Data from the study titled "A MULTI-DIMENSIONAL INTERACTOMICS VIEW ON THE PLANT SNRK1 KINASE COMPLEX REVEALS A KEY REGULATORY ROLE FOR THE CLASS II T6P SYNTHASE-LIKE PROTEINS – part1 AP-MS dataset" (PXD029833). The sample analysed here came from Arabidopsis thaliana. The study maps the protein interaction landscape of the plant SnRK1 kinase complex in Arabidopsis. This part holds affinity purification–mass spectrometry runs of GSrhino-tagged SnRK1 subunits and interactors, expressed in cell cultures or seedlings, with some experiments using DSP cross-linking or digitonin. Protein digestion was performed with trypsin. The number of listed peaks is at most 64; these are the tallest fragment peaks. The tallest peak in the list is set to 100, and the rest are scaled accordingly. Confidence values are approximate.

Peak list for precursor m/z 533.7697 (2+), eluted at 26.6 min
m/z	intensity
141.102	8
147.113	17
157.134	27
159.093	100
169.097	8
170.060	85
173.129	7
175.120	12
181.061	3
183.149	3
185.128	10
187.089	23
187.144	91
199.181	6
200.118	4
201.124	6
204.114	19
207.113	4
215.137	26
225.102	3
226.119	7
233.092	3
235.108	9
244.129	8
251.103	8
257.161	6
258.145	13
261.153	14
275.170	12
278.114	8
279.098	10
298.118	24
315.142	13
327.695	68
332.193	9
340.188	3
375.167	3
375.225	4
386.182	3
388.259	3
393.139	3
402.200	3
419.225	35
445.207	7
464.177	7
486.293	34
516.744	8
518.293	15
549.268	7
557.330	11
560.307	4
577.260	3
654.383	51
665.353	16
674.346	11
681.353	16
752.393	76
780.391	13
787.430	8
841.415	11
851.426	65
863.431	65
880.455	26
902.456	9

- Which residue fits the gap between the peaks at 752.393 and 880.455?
  With a residue mass of 128.059, glutamine (Q) matches the gap of 128.062.

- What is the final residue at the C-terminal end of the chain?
  It is lysine (K).

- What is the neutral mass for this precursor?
  1065.525 Da, obtained as 2 × (m/z − 1.00728).

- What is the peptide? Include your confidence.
  WQAYVSANK
ID confidence: 0.99

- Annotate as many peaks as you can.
  147.113 y1, 261.153 y2, 332.193 y3, 419.225 y4, 518.293 y5, 681.353 y6, 752.393 y7, 880.455 y8, 315.142 b2, 386.182 b3, 244.129 y2-NH3, 402.200 y4-NH3, 863.431 y8-NH3, 298.118 b2-NH3, 258.145 internal VSA, 159.093 Imm-W

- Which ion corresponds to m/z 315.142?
  For m/z 315.142, the assignment is b2: the first 2 residues (WQ), charge 1+.

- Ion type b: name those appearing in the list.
  b2 and b3.

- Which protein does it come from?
  Probable alpha,alpha-trehalose-phosphate synthase [UDP-forming] 10 (TPS10, O80738), residues 177 to 185; number of other genes with the same peptide: 9.

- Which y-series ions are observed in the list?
  y1, y2, y3, y4, y5, y6, y7 and y8.